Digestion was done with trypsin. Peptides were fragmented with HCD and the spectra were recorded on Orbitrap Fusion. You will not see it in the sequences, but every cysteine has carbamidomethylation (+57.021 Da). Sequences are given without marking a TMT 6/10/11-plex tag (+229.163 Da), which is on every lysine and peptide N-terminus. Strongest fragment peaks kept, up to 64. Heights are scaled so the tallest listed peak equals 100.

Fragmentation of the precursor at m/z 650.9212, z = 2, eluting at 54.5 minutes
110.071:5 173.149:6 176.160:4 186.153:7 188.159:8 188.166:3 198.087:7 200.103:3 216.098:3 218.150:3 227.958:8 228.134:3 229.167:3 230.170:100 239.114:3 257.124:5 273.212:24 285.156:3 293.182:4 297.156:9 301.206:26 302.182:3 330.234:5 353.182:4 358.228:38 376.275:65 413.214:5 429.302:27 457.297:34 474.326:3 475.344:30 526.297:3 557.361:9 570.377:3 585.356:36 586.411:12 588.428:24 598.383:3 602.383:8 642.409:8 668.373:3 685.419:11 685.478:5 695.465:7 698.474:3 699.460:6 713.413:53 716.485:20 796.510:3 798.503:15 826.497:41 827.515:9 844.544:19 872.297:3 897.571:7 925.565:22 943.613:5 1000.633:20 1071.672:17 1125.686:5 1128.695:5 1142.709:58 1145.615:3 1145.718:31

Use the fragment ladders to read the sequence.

At charge 2+, a precursor m/z of 650.9212 gives a neutral mass of 1299.828 Da.

y-ion series, C-terminus onward, starting at 19.018 (water plus a proton):
y1 376.275: +357.257 = K(+229.16)
y2 475.344: +99.069 = V
y3 588.428: +113.084 = L/I
y4 716.485: +128.057 = Q
y5 844.544: +128.059 = Q
y6 943.613: +99.069 = V
y7 1000.633: +57.020 = G
Last y ion to MH+: 300.20 = A with the terminal +229.16

b series from the N-terminal end, starting value H+ (1.007):
b1 301.206: +300.199 = A with the terminal +229.16
b2 358.228: +57.022 = G
b3 457.297: +99.069 = V
b4 585.356: +128.059 = Q
b5 713.413: +128.057 = Q
b6 826.497: +113.084 = L/I
b7 925.565: +99.068 = V
How far from the last b ion to MH+ minus water? 357.26 = K(+229.16)

Record: peptide AGVQQLVK, matched; mass 1299.828 Da, calculated. The ladders do not distinguish L from I.

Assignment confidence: almost certain
Fragment annotation:
mz,ion
228.134,VQ internal
230.170,whole tag
257.124,QQ internal
273.212,a1
285.156,GVQ internal
301.206,b1
330.234,a2
358.228,b2
376.275,y1
413.214,GVQQ internal
429.302,a3
457.297,b3
475.344,y2
557.361,a4
585.356,b4
588.428,y3
642.409,precursor-NH3 2+
685.419,a5
698.474,y4-H2O
699.460,y4-NH3
713.413,b5
716.485,y4
798.503,a6
826.497,b6
827.515,y5-NH3
844.544,y5
897.571,a7
925.565,b7
943.613,y6
1000.633,y7